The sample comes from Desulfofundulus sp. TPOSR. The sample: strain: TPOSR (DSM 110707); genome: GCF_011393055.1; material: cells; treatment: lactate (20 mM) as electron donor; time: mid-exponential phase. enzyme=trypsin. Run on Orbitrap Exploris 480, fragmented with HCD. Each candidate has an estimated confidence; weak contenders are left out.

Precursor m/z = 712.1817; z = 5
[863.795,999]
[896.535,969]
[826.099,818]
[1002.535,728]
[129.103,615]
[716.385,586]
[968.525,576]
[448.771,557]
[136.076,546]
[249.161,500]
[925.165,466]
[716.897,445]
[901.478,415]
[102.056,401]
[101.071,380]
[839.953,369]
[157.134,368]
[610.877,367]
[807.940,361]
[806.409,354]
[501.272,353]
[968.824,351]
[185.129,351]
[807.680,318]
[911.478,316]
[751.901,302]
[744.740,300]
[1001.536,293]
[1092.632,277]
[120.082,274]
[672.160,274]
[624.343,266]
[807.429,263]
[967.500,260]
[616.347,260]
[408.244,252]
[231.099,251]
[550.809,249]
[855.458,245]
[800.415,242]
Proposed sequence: IAQQITEAILDEYYDRWIDKPVPALGGKTPR 90%
Modifications: none | Monoisotopic mass: 3555.8726 Da | Error: -0.1 ppm | Intensity explained: 45% | Bonds covered: 8 of 30 | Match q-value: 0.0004 | Source protein: Uncharacterized protein (SAMN02745219_01418, A0A1M6FAE5) | Location: 270-300 | Neutral mass: 3555.872 Da | Order not fixed by the main ion series: I1-A2, Q3-E7, D11-E12, Y13-D19, K20-V22, P23-R31
Peak identities: 101.07 (Imm-Q), 102.06 (Imm-E), 136.08 (Imm-Y), 157.13 (a2), 185.13 (b2), 231.10 (int. TE), 448.77 (y9^2), 610.88 (y12^2), 744.74 (y19^3), 826.10 (y21^3), 855.46 (b8), 863.80 (y22^3), 896.54 (y9), 901.48 (y23^3), 925.17 (y24^3)